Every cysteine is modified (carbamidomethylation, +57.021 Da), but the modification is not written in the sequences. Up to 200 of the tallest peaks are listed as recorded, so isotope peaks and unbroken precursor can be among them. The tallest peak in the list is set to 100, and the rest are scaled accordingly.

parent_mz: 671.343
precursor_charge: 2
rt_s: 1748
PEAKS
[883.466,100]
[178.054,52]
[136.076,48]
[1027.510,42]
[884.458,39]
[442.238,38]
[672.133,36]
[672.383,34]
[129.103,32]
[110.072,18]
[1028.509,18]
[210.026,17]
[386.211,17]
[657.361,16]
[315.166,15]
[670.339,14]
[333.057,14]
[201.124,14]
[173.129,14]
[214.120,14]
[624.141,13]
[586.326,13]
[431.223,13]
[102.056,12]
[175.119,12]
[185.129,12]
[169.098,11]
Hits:
- GGVTGSPEASISGSK(+8.01) | very likely, 90%
Formula: C48[13C]6H92N14[15N]2O23
Calculated monoisotopic mass: 1340.6663 Da
Share of listed intensity explained: 46%
Bond coverage: 6 of 14
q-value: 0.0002
Source protein: Neuroblast differentiation-associated protein AHNAK (AHNAK, Q09666)
Protein positions: 5726-5740
Neutral mass: 1340.671 Da
Explained peaks: 883.466 y9, 1027.510 y11, 442.238 y9^2, 1028.509 y11 13C, 386.211 y4, 657.361 y7, 315.166 b4, 201.124 internal VT, 173.129 internal VT-28, 214.120 b3, 586.326 y6, 102.056 imm E

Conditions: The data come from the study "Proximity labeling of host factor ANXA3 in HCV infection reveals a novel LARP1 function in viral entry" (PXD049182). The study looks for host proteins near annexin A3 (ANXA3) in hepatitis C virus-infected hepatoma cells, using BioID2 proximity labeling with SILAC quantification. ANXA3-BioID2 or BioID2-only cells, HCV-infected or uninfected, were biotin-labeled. Experimental condition: organism: Homo sapiens; hepatitis C virus; strain: Huh7.5; material: cell lysate streptavidin pull-down; extract: biotinylated proteins, streptavidin enrichment, in-gel trypsin digest. Proteolysis: trypsin. Fragmentation by HCD; spectra measured on Q Exactive.